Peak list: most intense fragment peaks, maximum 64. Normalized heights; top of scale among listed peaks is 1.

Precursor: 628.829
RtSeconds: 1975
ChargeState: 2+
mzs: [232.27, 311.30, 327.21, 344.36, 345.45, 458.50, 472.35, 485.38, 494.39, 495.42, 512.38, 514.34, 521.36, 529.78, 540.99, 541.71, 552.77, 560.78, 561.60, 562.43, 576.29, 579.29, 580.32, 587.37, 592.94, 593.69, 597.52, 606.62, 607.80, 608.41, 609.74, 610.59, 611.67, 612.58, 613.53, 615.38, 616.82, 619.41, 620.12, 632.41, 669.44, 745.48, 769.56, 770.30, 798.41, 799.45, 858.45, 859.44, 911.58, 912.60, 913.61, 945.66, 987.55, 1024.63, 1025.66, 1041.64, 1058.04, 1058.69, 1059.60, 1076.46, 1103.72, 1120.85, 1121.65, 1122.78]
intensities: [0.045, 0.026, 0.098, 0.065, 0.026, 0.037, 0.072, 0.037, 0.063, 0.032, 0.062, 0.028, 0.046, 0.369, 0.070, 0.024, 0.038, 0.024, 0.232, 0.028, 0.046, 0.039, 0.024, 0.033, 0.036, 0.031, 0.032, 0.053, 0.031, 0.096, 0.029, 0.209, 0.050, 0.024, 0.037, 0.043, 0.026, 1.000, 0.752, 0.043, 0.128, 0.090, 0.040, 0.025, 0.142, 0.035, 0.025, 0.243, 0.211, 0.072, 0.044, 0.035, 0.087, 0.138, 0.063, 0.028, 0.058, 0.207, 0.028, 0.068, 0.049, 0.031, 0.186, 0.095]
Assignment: VVAQNIC[Carbamidomethyl]QYR[Label:13C(6)], 0.99
Calculated mass: 1255.6439 Da; Intensity explained: 40%; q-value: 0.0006; Source protein: Cell cycle and apoptosis regulator protein 2 (Ccar2, Q8VDP4); Residues: 747-756; Measured neutral mass: 1255.643 Da; Order not fixed by the main ion series: Y9-R10
Annotated peaks: {"619.41": "parent-H2O++", "529.78": "y8++", "859.44": "y6+", "1058.69": "y8+", "327.21": "y2-NH3+", "608.41": "b6-NH3+", "745.48": "y5+", "987.55": "y7+", "472.35": "y3+", "344.36": "y2+", "512.38": "b5+", "615.38": "y4-NH3+", "632.41": "y4+", "1041.64": "y8-NH3+"}

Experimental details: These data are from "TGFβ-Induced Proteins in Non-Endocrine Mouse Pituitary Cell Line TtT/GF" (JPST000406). Species: Mus musculus. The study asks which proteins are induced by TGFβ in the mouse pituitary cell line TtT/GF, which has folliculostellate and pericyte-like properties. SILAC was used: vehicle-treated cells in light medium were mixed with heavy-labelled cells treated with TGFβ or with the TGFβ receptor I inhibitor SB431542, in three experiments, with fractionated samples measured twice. The peptides result from digestion with trypsin. The instrument in this experiment was LTQ Orbitrap. Fragment masses are of low resolution, good to about 0.5 m/z.